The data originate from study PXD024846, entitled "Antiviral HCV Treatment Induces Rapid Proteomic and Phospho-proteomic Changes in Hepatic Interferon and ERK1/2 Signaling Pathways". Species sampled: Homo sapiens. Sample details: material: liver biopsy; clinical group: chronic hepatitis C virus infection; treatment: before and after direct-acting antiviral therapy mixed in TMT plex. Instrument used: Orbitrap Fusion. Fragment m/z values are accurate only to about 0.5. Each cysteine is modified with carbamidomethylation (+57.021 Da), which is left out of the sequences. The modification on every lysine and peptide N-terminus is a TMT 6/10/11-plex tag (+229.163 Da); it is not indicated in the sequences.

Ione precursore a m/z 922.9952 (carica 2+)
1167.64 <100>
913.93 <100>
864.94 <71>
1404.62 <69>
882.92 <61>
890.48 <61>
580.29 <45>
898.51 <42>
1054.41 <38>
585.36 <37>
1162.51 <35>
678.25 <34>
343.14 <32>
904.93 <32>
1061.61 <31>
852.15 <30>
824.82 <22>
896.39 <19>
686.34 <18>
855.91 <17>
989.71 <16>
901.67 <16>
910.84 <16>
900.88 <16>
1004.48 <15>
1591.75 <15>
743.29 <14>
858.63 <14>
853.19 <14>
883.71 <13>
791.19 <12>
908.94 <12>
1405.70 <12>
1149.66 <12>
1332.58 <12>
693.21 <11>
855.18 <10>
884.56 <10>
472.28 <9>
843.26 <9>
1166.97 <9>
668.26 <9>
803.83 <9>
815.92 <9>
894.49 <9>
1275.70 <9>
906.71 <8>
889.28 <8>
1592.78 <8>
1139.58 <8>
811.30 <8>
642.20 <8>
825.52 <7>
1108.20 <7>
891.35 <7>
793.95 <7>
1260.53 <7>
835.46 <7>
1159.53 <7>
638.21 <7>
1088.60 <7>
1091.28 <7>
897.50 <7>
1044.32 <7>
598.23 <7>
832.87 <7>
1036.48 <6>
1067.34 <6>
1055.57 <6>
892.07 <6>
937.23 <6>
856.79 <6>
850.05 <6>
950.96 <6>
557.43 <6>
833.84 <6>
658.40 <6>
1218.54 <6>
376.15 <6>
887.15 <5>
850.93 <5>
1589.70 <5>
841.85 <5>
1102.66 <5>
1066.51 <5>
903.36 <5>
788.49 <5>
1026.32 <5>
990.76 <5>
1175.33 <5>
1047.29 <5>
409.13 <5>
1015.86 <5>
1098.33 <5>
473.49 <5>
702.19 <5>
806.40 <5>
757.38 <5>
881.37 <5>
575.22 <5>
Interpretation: GQGLTGPTLLPGT(+79.97)PAR [99%]
Theoretical neutral mass: 1843.9760 Da
Precursor mass error: -0.1 ppm
Intensity explained: 43%
Cleavages seen: 7 of 15
Protein match: Peroxisomal bifunctional enzyme (EHHADH, Q08426)
Stretches of unproven order: G1-G3, P7-L9, P11-T13, P14-R16
Marked peaks: 343.14 -> y(3); 472.28 -> b(3); 557.43 -> a(4); 580.29 -> y(6)-98 or y(11)^2; 585.36 -> b(4); 658.40 -> a(5); 668.26 -> b(5)-18; 678.25 -> y(6); 686.34 -> b(5); 693.21 -> y(7)-98; 743.29 -> b(6); 791.19 -> y(7); 806.40 -> y(8)-98; 913.93 -> prec-18^2; 1004.48 -> y(10)-98; 1036.48 -> b(9)-18; 1061.61 -> y(11)-98; 1102.66 -> y(10); 1149.66 -> b(10)-18; 1159.53 -> y(11); 1162.51 -> y(12)-98; 1167.64 -> b(10); 1260.53 -> y(12); 1275.70 -> y(13)-98; 1332.58 -> y(14)-98; 1404.62 -> b(13)-98; 1405.70 -> b(13)-98 13C